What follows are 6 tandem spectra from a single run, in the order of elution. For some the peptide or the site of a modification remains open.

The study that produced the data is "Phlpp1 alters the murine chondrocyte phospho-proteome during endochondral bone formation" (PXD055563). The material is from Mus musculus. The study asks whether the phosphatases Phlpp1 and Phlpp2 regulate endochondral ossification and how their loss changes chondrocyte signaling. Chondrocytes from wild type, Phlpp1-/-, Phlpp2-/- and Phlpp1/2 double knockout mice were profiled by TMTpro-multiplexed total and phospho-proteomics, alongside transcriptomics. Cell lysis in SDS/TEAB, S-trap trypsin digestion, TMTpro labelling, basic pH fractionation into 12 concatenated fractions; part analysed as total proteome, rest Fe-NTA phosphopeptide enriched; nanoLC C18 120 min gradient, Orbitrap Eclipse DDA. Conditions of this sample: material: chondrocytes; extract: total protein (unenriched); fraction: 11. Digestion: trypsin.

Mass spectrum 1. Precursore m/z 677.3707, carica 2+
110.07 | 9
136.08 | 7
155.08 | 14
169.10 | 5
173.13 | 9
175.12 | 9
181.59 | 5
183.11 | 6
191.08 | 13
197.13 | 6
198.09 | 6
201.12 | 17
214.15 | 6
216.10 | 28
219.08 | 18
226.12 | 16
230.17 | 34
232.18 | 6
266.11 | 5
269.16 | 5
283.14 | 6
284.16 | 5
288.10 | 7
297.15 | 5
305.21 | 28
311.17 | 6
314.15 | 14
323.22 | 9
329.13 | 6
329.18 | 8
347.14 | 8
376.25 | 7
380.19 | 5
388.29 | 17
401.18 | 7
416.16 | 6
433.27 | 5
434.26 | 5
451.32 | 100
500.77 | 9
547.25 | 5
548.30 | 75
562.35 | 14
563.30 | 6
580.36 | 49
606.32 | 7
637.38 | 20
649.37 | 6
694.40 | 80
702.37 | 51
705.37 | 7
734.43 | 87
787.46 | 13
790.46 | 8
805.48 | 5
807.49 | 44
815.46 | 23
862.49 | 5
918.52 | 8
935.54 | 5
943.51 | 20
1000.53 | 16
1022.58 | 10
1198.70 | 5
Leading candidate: LSMSQLNEK[+304.2071]
Confidence in the match: 99%
Backbone bonds with an ion: 7 of 8
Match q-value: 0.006
Measured neutral mass: 1352.727 Da
Assigned peaks:
451.32: y1
694.40: y3
580.36: y2
807.49: y4
305.21: whole tag
201.12: b2
562.35: y2-H2O
314.15: b3-H2O
1022.58: y6
173.13: a2
329.18: internal SQL
918.52: y5-NH3
347.14: internal MSQ
790.46: y4-NH3
401.18: b4-H2O
329.13: internal MSQ-H2O
311.17: internal SQL-H2O
183.11: b2-H2O
547.25: b5
935.54: y5

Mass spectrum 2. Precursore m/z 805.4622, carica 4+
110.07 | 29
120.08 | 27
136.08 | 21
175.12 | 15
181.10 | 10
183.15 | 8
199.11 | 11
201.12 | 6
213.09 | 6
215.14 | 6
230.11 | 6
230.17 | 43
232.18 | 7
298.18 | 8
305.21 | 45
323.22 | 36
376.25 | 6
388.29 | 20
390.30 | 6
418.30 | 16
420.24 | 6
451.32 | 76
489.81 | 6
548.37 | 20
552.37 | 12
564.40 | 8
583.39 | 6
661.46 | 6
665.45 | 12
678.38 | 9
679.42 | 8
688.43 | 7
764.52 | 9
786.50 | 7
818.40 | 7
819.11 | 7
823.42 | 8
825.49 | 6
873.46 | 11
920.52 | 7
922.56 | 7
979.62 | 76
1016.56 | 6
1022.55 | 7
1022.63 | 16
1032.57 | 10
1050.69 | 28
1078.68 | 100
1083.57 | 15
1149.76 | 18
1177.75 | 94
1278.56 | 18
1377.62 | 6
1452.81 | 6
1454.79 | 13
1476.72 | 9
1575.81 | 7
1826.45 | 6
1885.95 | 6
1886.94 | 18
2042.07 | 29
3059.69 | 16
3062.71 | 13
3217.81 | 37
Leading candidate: [+304.2071]-K[+304.2071]QNVVPTVVAVGGDVDMDVLTK[+304.2071], carrying a sodium ion in place of a proton (+21.982 Da) at an undetermined site
Confidence in the match: 40%
Alternatives: none of these 60%
Measured neutral mass: 3217.820 Da
Assigned peaks:
1078.68: b4
1177.75: b5
451.32: y1
979.62: b3
305.21: whole tag
2042.07: y17
1050.69: a4
1149.76: a5
552.37: y2
665.45: y3
1032.57: y6
764.52: y4
298.18: internal VPT
679.42: b7-H2O 2+
823.42: y13 2+
688.43: b7 2+

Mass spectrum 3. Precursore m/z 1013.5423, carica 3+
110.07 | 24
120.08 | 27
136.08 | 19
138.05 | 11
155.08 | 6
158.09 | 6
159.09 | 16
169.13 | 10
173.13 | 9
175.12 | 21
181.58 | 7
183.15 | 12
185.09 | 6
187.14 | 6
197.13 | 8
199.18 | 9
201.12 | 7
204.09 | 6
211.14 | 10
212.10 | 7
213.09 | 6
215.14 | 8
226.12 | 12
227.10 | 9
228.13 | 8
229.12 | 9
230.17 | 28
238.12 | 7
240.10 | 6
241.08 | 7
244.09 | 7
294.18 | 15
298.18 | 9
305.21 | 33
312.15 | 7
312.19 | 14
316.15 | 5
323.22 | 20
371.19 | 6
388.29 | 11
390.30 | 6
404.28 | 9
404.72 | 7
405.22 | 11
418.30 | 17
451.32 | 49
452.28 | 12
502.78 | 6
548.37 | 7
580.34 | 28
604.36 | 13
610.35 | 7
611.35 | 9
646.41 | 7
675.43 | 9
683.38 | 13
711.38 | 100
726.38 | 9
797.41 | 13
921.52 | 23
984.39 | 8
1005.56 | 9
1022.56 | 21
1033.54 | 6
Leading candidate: [+304.2071]-FAGMPITLTVSTSSLNLMAADC[+57.0215]K[+304.2071] at M+2
Confidence in the match: 90%
Backbone bonds with an ion: 9 of 22
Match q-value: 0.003
Measured neutral mass: 3037.605 Da (M+2 peak)
Assigned peaks:
711.38: b4
451.32: y1
305.21: whole tag
580.34: b3
120.08: imm F
921.52: b6
1022.56: b7
294.18: internal PIT-H2O
312.19: internal PIT
797.41: y4
683.38: a4
452.28: b1
611.35: y2
726.38: y3

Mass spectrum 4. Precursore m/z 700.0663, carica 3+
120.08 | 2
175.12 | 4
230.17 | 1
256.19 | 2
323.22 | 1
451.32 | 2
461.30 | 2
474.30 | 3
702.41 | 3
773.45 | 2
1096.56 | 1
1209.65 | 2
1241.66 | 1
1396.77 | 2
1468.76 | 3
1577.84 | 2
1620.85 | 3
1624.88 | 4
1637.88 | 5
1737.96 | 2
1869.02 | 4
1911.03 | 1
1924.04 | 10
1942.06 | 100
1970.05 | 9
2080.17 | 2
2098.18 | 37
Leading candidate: [+304.2071]-GVPGSAVLLFEVELVSR with a sodium ion in place of a proton (+21.982 Da); the site is not settled
Confidence in the match: 40%
Alternatives: none of these 60%
Measured neutral mass: 2097.177 Da
Assigned peaks:
2098.18: p
1637.88: y15
1624.88: b13
175.12: y1
1620.85: y15-NH3
702.41: b5
474.30: y4
1737.96: b14
461.30: b2
1396.77: b11
1209.65: y10-NH3
120.08: imm F
773.45: b6
1096.56: y9-NH3

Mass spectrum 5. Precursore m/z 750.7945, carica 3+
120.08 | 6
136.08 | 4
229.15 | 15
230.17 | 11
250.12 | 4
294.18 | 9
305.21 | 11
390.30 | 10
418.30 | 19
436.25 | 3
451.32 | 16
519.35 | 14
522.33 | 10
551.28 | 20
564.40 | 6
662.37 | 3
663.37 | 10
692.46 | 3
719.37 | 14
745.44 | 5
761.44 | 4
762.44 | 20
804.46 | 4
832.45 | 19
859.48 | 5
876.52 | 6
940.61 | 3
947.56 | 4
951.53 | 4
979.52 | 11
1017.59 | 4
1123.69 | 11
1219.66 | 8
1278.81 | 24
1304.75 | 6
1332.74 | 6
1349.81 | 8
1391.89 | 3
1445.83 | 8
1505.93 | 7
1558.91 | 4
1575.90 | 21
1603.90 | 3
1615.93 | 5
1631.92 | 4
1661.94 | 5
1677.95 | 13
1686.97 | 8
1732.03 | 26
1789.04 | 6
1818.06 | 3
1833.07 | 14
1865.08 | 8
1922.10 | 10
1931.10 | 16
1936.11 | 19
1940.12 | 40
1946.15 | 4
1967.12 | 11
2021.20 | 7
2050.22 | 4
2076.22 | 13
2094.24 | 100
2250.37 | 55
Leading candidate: unidentified
Measured neutral mass: 2249.362 Da

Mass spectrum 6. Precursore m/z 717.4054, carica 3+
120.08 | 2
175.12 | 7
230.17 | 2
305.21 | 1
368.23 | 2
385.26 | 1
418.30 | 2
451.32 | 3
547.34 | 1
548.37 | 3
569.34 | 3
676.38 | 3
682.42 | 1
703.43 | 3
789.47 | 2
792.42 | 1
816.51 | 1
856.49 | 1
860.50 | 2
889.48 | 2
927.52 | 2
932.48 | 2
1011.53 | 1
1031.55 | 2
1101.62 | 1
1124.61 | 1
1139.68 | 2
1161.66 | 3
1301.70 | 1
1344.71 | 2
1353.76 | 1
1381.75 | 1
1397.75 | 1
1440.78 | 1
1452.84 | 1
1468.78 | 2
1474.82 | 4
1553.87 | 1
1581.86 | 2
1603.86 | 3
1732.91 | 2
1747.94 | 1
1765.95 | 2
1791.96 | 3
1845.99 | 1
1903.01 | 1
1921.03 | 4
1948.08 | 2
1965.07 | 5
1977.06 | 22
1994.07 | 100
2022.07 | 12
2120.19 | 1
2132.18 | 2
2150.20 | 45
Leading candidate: [+304.2071]-LEEIAELVASSLPSPLR with a sodium ion in place of a proton (+21.982 Da); the site is not settled
Confidence in the match: 90%
Measured neutral mass: 2149.194 Da
Assigned peaks:
2150.20: p
175.12: y1
1474.82: y14
1603.86: y15
676.38: b3
569.34: y5
1765.95: b14
860.50: b5
1139.68: y11
1468.78: b11
789.47: b4
418.30: b1
1581.86: b12
1732.91: y16
927.52: y9
368.23: y3-NH3
1344.71: y13-NH3
305.21: whole tag
1353.76: a10
1011.53: b6
1440.78: a11
547.34: b2
1747.94: b14-H2O
856.49: y8
1553.87: a12
385.26: y3
1381.75: b10
1124.61: b7
682.42: y6